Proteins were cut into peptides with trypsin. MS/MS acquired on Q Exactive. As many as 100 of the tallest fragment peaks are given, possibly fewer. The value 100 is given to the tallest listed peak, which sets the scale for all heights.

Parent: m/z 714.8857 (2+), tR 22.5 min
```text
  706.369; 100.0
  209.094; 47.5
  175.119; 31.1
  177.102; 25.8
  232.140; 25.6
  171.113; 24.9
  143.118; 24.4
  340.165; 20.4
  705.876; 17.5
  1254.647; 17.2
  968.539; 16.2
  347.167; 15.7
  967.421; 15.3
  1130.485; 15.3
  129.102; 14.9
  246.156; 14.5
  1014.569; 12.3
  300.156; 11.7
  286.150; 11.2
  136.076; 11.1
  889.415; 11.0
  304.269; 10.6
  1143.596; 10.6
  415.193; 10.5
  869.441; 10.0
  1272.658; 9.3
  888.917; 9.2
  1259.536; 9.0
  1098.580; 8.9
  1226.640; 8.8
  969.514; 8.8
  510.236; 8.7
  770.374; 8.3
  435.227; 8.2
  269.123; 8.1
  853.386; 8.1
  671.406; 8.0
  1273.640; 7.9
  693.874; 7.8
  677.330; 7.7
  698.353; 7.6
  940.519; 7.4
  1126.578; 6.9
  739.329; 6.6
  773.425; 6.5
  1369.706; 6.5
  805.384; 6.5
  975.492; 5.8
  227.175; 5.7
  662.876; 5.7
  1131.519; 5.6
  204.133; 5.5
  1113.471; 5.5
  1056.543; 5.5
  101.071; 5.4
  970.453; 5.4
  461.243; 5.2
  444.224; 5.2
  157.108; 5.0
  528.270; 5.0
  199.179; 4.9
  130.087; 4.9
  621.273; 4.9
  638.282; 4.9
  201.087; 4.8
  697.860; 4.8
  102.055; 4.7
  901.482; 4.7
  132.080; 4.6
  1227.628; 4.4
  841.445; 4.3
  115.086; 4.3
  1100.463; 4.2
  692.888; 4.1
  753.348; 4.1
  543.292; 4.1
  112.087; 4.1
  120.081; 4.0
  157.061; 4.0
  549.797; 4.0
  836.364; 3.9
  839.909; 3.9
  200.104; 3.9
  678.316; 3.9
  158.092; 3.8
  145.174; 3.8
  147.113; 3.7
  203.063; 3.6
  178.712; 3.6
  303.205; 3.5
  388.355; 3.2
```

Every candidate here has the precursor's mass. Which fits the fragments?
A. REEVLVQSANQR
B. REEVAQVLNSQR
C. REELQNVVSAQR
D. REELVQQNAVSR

C; REELQNVVSAQR.

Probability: 99%
Assignments:
Q immonium: 101.071
E immonium: 102.055
R-NH3 immonium: 112.087
y1-H2O: 157.108
y1-NH3: 158.092
y1: 175.119
b2-NH3: 269.123
b2: 286.150
b3: 415.193
b7 2+: 435.227
y4-NH3: 444.224
y4: 461.243
b4: 528.270
y5-NH3: 543.292
precursor-H2O 2+: 705.876
precursor-NH3 2+: 706.369
b6-NH3: 753.348
b6: 770.374
y7: 773.425
a7: 841.445
b7: 869.441
y8: 901.482
y9: 1014.569
a10: 1098.580
b10: 1126.578
y10: 1143.596
a11: 1226.640
b11: 1254.647
y11: 1272.658